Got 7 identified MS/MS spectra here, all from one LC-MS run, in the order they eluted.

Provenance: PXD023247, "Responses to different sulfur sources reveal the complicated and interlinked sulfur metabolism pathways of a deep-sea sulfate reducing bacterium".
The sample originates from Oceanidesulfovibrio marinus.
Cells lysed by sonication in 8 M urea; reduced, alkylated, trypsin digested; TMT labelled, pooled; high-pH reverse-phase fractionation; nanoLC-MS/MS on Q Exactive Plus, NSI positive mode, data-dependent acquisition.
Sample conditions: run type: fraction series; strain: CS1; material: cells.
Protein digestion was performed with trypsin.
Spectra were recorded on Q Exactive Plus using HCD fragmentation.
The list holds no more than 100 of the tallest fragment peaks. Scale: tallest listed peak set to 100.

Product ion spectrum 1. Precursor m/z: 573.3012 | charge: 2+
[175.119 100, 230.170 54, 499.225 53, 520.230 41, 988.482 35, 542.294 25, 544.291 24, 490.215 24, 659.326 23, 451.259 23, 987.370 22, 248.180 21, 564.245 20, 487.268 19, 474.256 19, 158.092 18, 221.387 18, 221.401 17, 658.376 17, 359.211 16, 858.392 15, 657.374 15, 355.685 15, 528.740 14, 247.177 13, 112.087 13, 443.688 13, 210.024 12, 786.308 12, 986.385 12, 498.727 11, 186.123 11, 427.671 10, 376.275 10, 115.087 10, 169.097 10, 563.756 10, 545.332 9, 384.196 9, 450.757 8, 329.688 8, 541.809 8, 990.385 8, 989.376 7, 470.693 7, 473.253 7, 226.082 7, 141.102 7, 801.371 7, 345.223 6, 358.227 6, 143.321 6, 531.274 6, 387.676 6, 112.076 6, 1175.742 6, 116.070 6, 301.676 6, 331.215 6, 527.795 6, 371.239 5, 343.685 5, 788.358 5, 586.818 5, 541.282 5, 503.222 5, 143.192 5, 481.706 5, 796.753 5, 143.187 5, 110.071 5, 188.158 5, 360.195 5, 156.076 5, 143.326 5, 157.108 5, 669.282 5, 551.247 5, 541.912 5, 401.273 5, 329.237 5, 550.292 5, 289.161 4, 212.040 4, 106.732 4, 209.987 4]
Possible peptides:
#1 [TMT6plex]-GAEGPC[Carbamidomethyl]GIR (confidence 0.99)
Modified residues: a TMT 6/10/11-plex tag on the N-terminus and carbamidomethylation on C6 | Measured neutral mass: 1144.588 Da | Termini: one end was not made by the enzyme
Fragment annotation: 175.119: y1; 345.223: y3; 659.326: y6; 788.358: y7; 358.227: b2; 487.268: b3; 544.291: b4; 801.371: b6; 858.392: b7; 157.108: y1-H2O; 158.092: y1-NH3; 112.087: imm. R-NH3; 230.170: intact tag

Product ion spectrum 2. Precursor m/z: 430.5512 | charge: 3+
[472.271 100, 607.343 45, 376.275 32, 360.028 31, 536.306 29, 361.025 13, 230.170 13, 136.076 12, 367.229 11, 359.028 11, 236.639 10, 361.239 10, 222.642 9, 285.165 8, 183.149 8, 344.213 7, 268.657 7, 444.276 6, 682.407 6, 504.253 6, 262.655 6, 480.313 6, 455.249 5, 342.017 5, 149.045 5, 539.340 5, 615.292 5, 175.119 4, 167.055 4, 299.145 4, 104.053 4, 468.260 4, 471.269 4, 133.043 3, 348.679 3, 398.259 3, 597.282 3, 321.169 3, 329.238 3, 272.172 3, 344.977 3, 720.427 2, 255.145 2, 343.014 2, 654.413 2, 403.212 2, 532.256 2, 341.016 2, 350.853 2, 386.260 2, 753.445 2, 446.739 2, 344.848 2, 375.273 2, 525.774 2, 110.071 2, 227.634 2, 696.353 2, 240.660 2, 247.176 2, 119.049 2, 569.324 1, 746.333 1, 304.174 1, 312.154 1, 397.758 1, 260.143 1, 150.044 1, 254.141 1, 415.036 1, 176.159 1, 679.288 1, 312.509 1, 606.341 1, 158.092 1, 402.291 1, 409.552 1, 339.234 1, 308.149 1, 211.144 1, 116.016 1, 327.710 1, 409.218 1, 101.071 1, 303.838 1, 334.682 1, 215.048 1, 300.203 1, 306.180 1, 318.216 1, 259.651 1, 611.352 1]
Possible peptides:
#1 [TMT6plex]-HIMM[Oxidation]EMPR (confidence 0.90)
Modified residues: a TMT 6/10/11-plex tag on the N-terminus and oxidation on M4 | Measured neutral mass: 1288.632 Da
Fragment annotation: 175.119: y1; 272.172: y2; 403.212: y3; 532.256: y4; 679.288: y5; 367.229: b1; 480.313: b2; 240.660: b2^2+; 611.352: b3; 306.180: b3^2+; 158.092: y1-NH3; 255.145: y2-NH3; 615.292: y5-CH4SO; 746.333: y6-CH4SO; 339.234: a1; 409.218: precursor-CH4SO^3+; 104.053: imm. M; 110.071: imm. H; 230.170: intact tag; 409.552: precursor-CH4SO^3+ isotope

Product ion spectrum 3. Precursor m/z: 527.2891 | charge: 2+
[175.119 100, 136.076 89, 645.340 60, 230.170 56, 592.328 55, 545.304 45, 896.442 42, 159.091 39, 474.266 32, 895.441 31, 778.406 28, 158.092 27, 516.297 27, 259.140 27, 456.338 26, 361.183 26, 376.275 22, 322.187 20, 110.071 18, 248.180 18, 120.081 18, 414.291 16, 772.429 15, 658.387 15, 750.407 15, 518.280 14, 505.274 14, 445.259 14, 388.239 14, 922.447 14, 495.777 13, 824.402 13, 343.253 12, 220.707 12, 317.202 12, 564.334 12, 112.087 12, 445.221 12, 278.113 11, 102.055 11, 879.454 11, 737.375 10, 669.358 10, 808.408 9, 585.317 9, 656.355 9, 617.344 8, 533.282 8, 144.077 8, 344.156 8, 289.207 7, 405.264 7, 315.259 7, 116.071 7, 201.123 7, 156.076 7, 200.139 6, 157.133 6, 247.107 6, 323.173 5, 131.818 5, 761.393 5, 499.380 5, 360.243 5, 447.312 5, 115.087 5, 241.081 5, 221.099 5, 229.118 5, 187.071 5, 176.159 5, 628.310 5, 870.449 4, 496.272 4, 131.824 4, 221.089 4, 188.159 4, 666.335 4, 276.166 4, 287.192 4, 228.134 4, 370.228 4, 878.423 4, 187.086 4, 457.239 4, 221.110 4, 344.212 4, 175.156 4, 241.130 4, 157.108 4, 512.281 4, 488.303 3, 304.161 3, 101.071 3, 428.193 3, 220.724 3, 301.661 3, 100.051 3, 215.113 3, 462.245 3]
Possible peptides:
#1 [TMT6plex]-SAGFWTR (confidence 0.98)
Modified residues: a TMT 6/10/11-plex tag on the N-terminus | Measured neutral mass: 1052.564 Da | Termini: one end was not made by the enzyme
Fragment annotation: 175.119: y1; 276.166: y2; 462.245: y3; 666.335: y5; 737.375: y6; 317.202: b1; 388.239: b2; 445.259: b3; 592.328: b4; 778.406: b5; 879.454: b6; 157.108: y1-H2O; 158.092: y1-NH3; 259.140: y2-NH3; 445.221: y3-NH3; 370.228: b2-H2O; 289.207: a1; 360.243: a2; 564.334: a4; 518.280: precursor-H2O^2+; 112.087: imm. R-NH3; 120.081: imm. F; 159.091: imm. W; 230.170: intact tag

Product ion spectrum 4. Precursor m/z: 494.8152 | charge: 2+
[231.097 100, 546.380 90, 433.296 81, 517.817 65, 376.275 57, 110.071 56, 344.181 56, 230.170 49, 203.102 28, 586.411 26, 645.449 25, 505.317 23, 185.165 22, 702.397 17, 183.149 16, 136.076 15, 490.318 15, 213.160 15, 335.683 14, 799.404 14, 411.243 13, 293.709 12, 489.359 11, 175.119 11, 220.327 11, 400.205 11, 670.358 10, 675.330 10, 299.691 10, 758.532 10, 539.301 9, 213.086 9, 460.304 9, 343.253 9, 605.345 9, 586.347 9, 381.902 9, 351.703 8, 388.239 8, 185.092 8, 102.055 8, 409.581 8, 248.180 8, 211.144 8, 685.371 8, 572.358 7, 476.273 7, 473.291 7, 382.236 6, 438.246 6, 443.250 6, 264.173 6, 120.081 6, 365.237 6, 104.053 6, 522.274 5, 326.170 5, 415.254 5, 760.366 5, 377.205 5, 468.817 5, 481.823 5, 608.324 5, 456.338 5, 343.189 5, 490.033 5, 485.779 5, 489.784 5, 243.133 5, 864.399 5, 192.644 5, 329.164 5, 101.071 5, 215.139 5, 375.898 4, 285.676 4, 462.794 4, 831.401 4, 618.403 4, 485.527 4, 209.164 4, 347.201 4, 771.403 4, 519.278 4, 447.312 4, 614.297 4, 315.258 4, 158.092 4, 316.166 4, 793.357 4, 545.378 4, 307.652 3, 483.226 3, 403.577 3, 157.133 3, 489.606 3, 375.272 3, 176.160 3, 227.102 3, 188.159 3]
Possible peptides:
#1 TELVLGK[TMT6plex] (confidence 0.98)
Modified residues: a TMT 6/10/11-plex tag on K7 | Measured neutral mass: 987.616 Da
Fragment annotation: 376.275: y1; 433.296: y2; 546.380: y3; 645.449: y4; 758.532: y5; 231.097: b2; 344.181: b3; 443.250: b4; 213.086: b2-H2O; 326.170: b3-H2O; 203.102: a2; 415.254: a4; 102.055: imm. E; 230.170: intact tag

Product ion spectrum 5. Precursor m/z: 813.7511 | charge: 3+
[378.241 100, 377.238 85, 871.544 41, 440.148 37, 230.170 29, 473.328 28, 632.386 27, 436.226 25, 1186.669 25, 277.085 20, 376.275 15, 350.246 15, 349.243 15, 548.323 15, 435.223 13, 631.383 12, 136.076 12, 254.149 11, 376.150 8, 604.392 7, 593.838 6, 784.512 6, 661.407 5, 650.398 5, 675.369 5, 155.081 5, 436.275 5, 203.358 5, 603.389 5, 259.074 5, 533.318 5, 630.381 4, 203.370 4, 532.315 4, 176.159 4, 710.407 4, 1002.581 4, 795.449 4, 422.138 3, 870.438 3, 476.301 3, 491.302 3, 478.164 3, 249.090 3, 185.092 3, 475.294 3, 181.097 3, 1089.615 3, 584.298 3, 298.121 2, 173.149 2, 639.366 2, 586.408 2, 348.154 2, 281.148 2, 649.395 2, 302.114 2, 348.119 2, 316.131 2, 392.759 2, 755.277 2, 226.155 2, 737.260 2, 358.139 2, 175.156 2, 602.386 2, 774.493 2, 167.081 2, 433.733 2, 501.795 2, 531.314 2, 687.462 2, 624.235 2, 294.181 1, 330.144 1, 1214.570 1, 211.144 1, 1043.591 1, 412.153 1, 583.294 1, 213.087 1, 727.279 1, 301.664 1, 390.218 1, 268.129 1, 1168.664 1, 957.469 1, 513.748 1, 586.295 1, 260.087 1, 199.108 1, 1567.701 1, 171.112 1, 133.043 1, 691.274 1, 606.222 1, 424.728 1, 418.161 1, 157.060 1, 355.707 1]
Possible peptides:
#1 [TMT6plex]-FVYAC[Carbamidomethyl]SSSTYGDSPTLPK[TMT6plex] selected as M+1 (confidence 0.99)
Modified residues: a TMT 6/10/11-plex tag on the N-terminus, carbamidomethylation on C5 and a TMT 6/10/11-plex tag on K18 | Measured neutral mass: 2438.231 Da (M+1 peak)
Fragment annotation: 376.275: y1; 473.328: y2; 586.408: y3; 687.462: y4; 784.512: y5; 392.759: y5^2+; 871.544: y6; 436.275: y6^2+; 1043.591: y8; 377.238: b1; 476.301: b2; 639.366: b3; 710.407: b4; 870.438: b5; 957.469: b6; 1567.701: b12; 1214.570: b9-H2O; 349.243: a1; 260.087: internal-GDS; 133.043: imm. C(cam); 136.076: imm. Y; 230.170: intact tag

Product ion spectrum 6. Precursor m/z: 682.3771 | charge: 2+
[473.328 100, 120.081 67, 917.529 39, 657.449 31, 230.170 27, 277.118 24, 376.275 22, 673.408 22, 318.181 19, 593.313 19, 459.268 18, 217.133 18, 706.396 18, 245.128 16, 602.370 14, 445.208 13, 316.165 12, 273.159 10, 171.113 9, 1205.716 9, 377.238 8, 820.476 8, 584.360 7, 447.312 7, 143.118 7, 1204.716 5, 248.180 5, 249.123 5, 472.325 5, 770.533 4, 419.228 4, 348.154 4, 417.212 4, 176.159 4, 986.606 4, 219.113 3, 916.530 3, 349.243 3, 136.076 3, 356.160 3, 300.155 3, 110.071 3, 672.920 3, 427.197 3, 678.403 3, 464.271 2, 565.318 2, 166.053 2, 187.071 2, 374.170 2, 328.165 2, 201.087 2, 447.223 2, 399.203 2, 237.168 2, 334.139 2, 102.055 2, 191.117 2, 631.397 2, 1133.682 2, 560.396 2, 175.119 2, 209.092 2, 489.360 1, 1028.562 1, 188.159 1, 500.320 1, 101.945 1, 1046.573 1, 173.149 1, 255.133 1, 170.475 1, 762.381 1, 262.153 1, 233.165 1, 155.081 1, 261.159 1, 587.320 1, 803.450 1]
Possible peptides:
#1 GLFEPFAEPK[TMT6plex] (confidence 0.99)
Modified residues: a TMT 6/10/11-plex tag on K10 | Measured neutral mass: 1362.740 Da
Fragment annotation: 376.275: y1; 473.328: y2; 602.370: y3; 673.408: y4; 820.476: y5; 917.529: y6; 459.268: y6^2+; 1046.573: y7; 171.113: b2; 318.181: b3; 447.223: b4; 762.381: b7; 584.360: y3-H2O; 803.450: y5-NH3; 1028.562: y7-H2O; 143.118: a2; 419.228: a4; 191.117: internal-FA-CO; 201.087: internal-AE; 217.133: internal-PF-CO; 219.113: internal-FA; 233.165: internal-LF-CO; 245.128: internal-PF; 249.123: internal-FE-CO; 261.159: internal-LF; 277.118: internal-FE; 316.165: internal-PFA; 348.154: internal-FAE; 356.160: internal-FEP-H2O; 374.170: internal-FEP; 445.208: internal-EPFA; 102.055: imm. E; 120.081: imm. F; 230.170: intact tag

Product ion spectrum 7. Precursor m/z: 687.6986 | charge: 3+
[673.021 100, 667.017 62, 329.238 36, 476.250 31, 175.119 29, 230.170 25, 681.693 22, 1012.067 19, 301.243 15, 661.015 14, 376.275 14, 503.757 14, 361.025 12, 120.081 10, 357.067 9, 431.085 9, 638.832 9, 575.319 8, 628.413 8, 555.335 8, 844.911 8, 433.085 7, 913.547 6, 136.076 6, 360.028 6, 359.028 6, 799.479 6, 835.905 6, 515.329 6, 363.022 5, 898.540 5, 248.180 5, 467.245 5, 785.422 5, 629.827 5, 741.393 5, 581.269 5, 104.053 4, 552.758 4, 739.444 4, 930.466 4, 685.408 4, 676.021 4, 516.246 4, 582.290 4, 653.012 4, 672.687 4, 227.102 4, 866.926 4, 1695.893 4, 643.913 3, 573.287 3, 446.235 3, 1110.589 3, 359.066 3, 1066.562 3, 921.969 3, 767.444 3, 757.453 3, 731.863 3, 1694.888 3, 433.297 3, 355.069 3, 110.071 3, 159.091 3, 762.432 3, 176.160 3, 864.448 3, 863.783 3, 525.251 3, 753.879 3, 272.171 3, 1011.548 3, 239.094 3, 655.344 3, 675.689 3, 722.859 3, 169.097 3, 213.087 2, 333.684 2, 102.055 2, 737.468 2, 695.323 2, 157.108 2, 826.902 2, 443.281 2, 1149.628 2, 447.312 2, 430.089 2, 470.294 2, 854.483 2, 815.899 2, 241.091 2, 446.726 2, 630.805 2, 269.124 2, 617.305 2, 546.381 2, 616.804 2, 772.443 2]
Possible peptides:
#1 [TMT6plex]-VPETELPDGVEIGAVLR and a calcium ion in place of two protons (+37.947 Da), position not fixed by the fragments (confidence 0.90)
Measured neutral mass: 2060.074 Da
Fragment annotation: 175.119: y1; 515.329: y5; 628.413: y6; 757.453: y7; 913.547: y9; 582.290: y11^2+; 638.832: y12^2+; 753.879: y14^2+; 866.926: y16^2+; 329.238: b1; 555.335: b3; 785.422: b5; 157.108: y1-H2O; 739.444: y7-H2O; 525.251: y10-NH3^2+; 573.287: y11-H2O^2+; 629.827: y12-H2O^2+; 301.243: a1; 681.693: precursor-H2O^3+; 102.055: imm. E; 230.170: intact tag